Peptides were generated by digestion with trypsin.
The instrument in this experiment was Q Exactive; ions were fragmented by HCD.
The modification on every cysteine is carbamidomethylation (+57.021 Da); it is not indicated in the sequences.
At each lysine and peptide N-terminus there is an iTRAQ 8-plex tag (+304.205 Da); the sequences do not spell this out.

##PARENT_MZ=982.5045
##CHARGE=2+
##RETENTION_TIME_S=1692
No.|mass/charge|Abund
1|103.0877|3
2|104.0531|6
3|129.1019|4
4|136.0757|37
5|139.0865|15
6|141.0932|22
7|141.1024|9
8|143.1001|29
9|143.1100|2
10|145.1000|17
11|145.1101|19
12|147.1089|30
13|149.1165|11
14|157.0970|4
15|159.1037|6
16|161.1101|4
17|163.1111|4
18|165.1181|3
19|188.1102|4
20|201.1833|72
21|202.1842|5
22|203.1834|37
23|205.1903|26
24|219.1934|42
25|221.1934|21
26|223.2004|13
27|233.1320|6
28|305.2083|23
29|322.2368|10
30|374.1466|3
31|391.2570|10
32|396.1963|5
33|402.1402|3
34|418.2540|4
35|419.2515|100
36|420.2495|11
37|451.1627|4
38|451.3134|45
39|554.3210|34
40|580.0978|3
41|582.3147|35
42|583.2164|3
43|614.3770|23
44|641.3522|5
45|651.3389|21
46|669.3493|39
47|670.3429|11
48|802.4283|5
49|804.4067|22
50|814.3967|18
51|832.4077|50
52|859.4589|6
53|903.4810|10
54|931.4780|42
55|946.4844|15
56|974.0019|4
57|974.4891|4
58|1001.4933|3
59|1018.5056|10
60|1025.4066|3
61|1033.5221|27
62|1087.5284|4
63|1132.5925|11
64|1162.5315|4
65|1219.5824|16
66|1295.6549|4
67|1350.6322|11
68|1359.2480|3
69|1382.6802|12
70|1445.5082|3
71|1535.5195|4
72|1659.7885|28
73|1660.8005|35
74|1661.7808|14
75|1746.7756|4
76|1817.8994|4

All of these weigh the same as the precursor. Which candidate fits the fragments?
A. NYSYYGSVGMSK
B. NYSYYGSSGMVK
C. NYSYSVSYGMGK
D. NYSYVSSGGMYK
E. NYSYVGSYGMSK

Candidate D, NYSYVSSGGMYK.

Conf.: 0.99
Labelled peaks:
104.05  M immonium
136.08  Y immonium
305.21  intact tag
391.26  a1
419.25  b1
451.31  y1
554.32  a2
582.31  b2
614.38  y2
641.35  a3
651.34  b3-H2O
669.35  b3
802.43  y4
814.40  b4-H2O
832.41  b4
859.46  y5
903.48  a5
931.48  b5
946.48  y6
1001.49  b6-NH3
1018.51  b6
1033.52  y7
1087.53  b7-H2O
1132.59  y8
1219.58  b9
1295.65  y9
1350.63  b10
1382.68  y10